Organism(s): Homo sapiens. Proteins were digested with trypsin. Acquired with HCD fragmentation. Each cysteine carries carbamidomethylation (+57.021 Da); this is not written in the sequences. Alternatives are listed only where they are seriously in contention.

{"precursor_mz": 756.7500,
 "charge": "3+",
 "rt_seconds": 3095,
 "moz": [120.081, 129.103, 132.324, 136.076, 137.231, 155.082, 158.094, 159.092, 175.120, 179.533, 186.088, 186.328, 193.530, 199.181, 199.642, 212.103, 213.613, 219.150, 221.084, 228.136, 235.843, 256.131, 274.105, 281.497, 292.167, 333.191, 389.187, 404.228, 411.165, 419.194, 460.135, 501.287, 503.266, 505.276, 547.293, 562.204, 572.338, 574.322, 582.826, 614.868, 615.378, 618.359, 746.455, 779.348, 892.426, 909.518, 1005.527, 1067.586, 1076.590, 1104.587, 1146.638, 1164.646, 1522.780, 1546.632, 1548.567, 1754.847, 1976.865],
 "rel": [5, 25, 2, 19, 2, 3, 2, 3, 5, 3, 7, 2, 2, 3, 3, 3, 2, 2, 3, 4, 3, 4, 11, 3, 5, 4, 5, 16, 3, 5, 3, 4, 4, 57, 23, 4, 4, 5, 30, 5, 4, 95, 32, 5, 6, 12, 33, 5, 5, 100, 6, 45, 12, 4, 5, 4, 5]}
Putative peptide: TGDYWRLLVPGTYKITASAR
Match confidence: 0.90
Mods: none | Mass error: +9.7 ppm | Intensity explained: 81% | Species: Homo sapiens | Neutral mass: 2267.228 Da
Peak labels: [(136.076, "immonium Y"), (155.082, "PG internal"), (158.094, "y1-NH3"), (159.092, "immonium W"), (175.120, "y1"), (256.131, "PGT internal"), (274.105, "b3"), (292.167, "YK internal"), (333.191, "y3"), (404.228, "y4"), (419.194, "PGTY internal"), (503.266, "b8^2+"), (505.276, "y5"), (547.293, "PGTYK internal"), (582.826, "y11^2+"), (618.359, "y6"), (746.455, "y7"), (779.348, "b6"), (892.426, "b7"), (909.518, "y8"), (1005.527, "b8"), (1067.586, "y10"), (1076.590, "a9"), (1104.587, "b9"), (1146.638, "y11-H2O"), (1164.646, "y11"), (1522.780, "b13")]